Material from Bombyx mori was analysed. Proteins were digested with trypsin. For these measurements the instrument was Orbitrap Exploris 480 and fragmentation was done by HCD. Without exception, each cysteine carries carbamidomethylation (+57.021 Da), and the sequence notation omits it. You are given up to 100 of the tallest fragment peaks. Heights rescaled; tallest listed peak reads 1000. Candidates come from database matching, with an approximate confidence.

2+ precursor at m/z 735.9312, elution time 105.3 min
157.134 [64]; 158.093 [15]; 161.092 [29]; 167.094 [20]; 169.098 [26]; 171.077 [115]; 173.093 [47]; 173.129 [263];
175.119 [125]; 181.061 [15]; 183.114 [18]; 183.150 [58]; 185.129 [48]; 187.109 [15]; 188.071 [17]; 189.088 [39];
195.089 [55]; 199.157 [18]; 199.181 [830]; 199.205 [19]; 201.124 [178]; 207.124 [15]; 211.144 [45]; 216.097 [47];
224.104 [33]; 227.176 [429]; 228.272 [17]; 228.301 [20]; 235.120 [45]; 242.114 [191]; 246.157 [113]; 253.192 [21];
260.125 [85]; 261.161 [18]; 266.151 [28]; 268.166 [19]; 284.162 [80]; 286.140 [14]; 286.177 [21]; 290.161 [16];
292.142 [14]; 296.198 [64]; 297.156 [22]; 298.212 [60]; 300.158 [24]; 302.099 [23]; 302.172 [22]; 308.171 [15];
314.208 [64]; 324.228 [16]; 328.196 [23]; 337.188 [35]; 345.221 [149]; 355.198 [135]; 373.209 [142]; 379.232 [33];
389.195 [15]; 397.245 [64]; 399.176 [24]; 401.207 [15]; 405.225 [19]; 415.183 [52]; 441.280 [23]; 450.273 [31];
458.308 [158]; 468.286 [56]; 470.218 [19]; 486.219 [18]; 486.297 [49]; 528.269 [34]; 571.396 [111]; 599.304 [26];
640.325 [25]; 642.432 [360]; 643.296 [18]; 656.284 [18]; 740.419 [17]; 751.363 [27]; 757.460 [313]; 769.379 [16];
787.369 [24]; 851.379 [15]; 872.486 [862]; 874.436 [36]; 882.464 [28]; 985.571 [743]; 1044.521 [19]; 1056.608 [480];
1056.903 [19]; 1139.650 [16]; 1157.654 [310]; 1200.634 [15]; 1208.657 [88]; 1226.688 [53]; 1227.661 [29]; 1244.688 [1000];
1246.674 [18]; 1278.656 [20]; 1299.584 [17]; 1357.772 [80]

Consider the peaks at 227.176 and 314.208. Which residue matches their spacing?
The gap amounts to 87.032; the matching residue is serine (S) at residue mass 87.032.

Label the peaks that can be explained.
175.119 is y1 +R; 246.157 is y2 +A; 458.308 is y4 +LV; 571.396 is y5 +L; 642.432 is y6 +A; 757.460 is y7 +D; 379.232 is y7++; 872.486 is y8 +D; 985.571 is y9 +I; 1056.608 is y10 +A; 1157.654 is y11 +T; 1244.688 is y12 +S; 1357.772 is y13 +L; 227.176 is b2 +IL; 314.208 is b3 +S; 486.297 is b5 +TA; 158.093 is y1-NH3; 328.196 is y3-NH3; 441.280 is y4-NH3; 1139.650 is y11-H2O; 1226.688 is y12-H2O; 1227.661 is y12-NH3; 296.198 is b3-H2O; 397.245 is b4-H2O; 468.286 is b5-H2O; 882.464 is b9-H2O; 199.181 is a2; 157.134 is int. AI-CO; 161.092 is int. ST-CO; 171.077 is int. ST-H2O; 173.093 is int. TA; 173.129 is int. LS-CO; 183.114 is int. LS-H2O; 185.129 is int. AI; 189.088 is int. ST; 201.124 is int. LS; 242.114 is int. STA-H2O; 260.125 is int. STA; 268.166 is int. TAI-H2O; 284.162 is int. LST-H2O; 286.177 is int. TAI; 298.212 is int. ALL; 300.158 is int. AID; 302.099 is int. DDA; 302.172 is int. LST; 373.209 is int. LSTA; 401.207 is int. TAID; 415.183 is int. AIDD

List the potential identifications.
#1 ILSTAIDDALLVAR 0.99